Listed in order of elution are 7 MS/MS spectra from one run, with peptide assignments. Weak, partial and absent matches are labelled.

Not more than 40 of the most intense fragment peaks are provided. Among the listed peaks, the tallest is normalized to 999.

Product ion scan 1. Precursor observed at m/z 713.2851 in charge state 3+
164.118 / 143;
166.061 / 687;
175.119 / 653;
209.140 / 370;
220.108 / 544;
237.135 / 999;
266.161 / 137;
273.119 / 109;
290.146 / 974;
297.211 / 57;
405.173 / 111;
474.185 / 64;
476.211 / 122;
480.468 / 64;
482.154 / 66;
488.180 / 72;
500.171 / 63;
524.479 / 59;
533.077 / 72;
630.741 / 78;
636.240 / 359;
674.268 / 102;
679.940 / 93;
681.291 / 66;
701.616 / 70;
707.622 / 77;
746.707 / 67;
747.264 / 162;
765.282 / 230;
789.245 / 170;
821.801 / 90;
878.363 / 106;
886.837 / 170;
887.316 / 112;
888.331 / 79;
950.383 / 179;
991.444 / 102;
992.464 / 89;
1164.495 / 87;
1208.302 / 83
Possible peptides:
1) VHKEC(+57.02)C(+57.02)HGDLLEC(+57.02)ADDR, carrying an aluminium ion in place of three protons (+23.958 Da) at an undetermined site, fairly confident
Fragment assignments:
175.119: y1
209.140: a2
237.135: b2
266.161: int HK
273.119: y2-NH3
290.146: y2
405.173: y3
476.211: y4
488.180: b7++
630.741: b10++
636.240: y5
747.264: y6-H2O
765.282: y6
878.363: y7
887.316: y14++
991.444: y8

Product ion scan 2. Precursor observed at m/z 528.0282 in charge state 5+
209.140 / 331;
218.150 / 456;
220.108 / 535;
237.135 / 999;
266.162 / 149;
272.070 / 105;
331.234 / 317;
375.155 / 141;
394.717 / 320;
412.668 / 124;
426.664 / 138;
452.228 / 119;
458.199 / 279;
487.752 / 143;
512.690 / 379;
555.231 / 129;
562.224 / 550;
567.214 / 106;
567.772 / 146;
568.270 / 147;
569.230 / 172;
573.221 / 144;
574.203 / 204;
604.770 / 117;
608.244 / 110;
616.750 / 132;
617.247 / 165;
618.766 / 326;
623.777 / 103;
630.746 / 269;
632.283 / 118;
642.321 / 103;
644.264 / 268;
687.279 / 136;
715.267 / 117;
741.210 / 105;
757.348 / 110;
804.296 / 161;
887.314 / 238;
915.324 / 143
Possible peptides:
1) VHKEC(+57.02)C(+57.02)HGDLLEC(+57.02)ADDRADLAK + an aluminium ion in place of three protons (+23.958 Da) (site open), tentative
Fragment assignments:
209.140: a2
218.150: y2
237.135: b2
266.162: int HK
331.234: y3
375.155: b9+++
394.717: y7++
452.228: y8++
458.199: int ADDR
487.752: y9++
555.231: int HKEC(+57.02)
562.224: b9++
618.766: b10++
644.264: y11++
757.348: y13++

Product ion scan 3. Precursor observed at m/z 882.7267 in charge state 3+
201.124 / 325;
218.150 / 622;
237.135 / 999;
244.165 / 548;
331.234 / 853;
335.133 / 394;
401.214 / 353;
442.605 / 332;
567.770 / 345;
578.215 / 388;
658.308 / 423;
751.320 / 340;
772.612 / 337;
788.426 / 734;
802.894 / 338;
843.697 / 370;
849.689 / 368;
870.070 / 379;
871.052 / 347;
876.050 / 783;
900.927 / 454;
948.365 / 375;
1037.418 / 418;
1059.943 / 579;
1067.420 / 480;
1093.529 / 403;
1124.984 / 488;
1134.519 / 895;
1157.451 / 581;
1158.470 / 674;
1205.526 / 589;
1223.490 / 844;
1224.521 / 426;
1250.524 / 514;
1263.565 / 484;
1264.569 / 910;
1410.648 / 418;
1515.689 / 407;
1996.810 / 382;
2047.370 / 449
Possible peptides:
1) VHKEC(+57.02)C(+57.02)HGDLFEC(+57.02)ADDRADLAK, tentative
Fragment assignments:
201.124: y2-NH3
218.150: y2
237.135: b2
331.234: y3
567.770: y10++
788.426: y7
1134.519: y10
1158.470: b19++
1205.526: y20++
1250.524: b21++
1263.565: y11
1410.648: y12

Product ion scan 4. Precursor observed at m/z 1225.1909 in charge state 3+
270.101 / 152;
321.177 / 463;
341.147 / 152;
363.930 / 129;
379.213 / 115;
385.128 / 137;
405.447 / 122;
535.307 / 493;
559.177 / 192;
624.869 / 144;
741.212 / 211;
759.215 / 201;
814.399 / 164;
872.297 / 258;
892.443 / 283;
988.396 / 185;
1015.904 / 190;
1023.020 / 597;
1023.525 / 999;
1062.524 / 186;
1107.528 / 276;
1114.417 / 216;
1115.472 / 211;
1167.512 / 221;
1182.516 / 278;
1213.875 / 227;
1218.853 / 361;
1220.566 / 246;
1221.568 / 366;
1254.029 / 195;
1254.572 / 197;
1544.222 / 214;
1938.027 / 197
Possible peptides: no reliable match

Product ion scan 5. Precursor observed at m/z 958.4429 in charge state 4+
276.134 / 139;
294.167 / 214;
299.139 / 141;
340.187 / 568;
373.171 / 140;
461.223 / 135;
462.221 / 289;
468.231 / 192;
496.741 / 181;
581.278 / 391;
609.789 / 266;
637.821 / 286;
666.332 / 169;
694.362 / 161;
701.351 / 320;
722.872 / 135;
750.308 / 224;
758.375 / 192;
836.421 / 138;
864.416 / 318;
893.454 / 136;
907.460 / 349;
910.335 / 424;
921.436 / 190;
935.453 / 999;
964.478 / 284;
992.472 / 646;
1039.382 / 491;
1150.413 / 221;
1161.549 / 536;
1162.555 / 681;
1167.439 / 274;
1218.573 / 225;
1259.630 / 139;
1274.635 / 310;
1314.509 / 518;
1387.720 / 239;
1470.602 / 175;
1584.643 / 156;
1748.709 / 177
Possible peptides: no confident match

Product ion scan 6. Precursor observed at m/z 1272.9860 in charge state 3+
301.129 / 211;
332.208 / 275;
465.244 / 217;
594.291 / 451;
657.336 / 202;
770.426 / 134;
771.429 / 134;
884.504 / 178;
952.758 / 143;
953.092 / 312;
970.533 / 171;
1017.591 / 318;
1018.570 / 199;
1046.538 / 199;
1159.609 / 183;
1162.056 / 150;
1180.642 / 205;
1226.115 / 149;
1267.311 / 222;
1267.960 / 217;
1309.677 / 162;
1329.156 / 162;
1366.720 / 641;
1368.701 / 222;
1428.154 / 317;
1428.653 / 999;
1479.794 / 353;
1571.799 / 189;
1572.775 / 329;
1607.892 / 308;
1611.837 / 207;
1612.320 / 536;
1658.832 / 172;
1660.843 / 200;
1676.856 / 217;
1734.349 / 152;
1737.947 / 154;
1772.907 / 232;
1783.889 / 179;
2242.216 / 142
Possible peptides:
1) HLVDEPQNLIKQNC(+57.02)DQ(+0.98)FEKLGEYGFQNALIVR, doubtful
2) HLVDEPQNLIKQN(+0.98)C(+57.02)DQFEKLGEYGFQNALIVR, doubtful
3) HLVDEPQNLIKQ(+0.98)NC(+57.02)DQFEKLGEYGFQNALIVR, doubtful
4) HLVDEPQNLIKQNC(+57.02)DQFEKLGEYGFQNALIVR isolated at M+1, doubtful
Fragment assignments for the leading candidate:
332.208: b3-H2O
465.244: b4
594.291: b5
1017.591: y9
1046.538: b9
1159.609: b10
1180.642: y10
1226.115: b20++
1267.311: precursor-NH3+++
1309.677: y11
1366.720: y12
1479.794: y13
1607.892: y14
1612.320: y27++
1676.856: y28++
1734.349: y29++
1783.889: y30++

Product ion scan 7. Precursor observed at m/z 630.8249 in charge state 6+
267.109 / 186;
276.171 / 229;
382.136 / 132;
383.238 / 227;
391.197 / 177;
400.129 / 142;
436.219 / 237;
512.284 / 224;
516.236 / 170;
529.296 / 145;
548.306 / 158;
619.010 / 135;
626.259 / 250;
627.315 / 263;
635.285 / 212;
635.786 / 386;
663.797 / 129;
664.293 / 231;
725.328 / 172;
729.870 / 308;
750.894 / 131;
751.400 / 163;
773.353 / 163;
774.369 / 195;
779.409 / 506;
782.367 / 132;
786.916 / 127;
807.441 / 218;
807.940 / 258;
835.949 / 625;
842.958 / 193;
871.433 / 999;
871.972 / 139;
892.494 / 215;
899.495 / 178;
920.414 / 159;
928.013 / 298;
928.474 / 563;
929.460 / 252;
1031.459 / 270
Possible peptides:
1) FKDLGEEH(+57.02)FKGLVLIAFSQYLQQC(+57.02)PFDEHVK, doubtful
2) FKDLGEEHFK(+57.02)GLVLIAFSQYLQQC(+57.02)PFDEHVK, doubtful
3) FKDLGEE(+57.02)HFKGLVLIAFSQYLQQC(+57.02)PFDEHVK, doubtful
4) FKDLGE(+57.02)EHFKGLVLIAFSQYLQQC(+57.02)PFDEHVK, doubtful
Fragment assignments for the leading candidate:
267.109: int EH
276.171: b2
382.136: int DEH
383.238: y3
391.197: b3
436.219: y7++
512.284: y4
516.236: y8++
619.010: b16+++
626.259: int PFDEH
627.315: y5
635.285: y10-H2O++
635.786: y10-NH3++
725.328: int PFDEHV
729.870: b12++
773.353: y12-H2O++
774.369: y6
779.409: b13++
782.367: y12++
835.949: b14++
871.433: y7
892.494: b15++
928.013: b16++
1031.459: y8

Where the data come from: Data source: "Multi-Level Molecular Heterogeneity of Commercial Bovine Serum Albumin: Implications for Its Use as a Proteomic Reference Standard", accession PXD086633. In terms of species, the sample is from Bos taurus. Proteolysis was carried out with trypsin. The instrument in this experiment was Q Exactive; ions were fragmented by HCD.